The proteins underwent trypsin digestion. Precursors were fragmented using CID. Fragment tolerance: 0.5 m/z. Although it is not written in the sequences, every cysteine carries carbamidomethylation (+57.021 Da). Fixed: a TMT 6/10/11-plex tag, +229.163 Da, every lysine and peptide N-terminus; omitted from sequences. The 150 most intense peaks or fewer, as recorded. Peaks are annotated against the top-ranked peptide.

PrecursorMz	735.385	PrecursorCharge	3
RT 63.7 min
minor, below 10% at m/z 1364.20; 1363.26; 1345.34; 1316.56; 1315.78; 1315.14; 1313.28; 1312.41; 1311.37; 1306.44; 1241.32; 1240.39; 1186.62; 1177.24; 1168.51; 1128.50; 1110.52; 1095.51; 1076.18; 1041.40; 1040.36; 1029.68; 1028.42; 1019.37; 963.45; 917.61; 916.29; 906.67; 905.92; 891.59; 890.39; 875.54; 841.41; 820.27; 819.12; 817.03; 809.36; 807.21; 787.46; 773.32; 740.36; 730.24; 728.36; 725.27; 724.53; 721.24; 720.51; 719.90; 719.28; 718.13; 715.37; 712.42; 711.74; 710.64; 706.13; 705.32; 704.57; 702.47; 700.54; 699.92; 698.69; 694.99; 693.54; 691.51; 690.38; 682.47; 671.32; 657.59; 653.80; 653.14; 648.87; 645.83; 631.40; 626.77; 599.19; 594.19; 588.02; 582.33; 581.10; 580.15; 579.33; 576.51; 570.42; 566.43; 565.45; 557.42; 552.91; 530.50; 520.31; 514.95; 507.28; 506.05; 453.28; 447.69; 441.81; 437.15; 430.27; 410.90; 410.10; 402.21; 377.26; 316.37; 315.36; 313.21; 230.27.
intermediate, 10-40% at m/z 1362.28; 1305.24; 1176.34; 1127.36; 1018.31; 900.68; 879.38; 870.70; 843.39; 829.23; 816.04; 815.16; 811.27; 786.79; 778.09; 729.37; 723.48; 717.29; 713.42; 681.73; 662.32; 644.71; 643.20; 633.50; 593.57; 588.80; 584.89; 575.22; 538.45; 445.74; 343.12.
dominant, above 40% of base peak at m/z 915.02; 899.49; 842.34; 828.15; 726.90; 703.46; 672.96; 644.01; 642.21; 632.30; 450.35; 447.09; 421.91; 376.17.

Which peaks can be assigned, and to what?
915.02: b17++; 632.30: y4; 899.49: y7; 376.17: y1; 447.09: y2; 450.35: y7++; 672.96: b12-H2O++; 421.91: y6++; 842.34: y6; 1018.31: b8; 786.79: b14++; 729.37: prec-H2O+++; 588.80: b10++; 879.38: b16++; 815.16: b15++; 584.89: y10-H2O++; 575.22: y3; 900.68: y7 iso1; 681.73: b12++; 1362.28: b12; 538.45: b9++; 843.39: y6 iso1; 445.74: b7++; 1176.34: b10; 593.57: y10++; 905.92: b17-H2O++; 648.87: y11-H2O++; 890.39: b7; 819.12: b6; 1019.37: b8 iso1; 1363.26: b12 iso1; 1028.42: y8; 377.26: y1 iso1; 820.27: b6 iso1; 1186.62: y10; 1177.24: b10 iso1

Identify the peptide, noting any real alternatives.
1) AASACEAQGTEGPLGQAK, 0.99

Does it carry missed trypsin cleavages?
There are none.

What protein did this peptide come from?
Unconventional myosin-IXa (Myo9a, Q8C170, Mus musculus), residues 2456 to 2473.

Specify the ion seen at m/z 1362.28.
m/z 1362.28 represents b12, namely the first 12 residues (AASACEAQGTEG), charge 1+.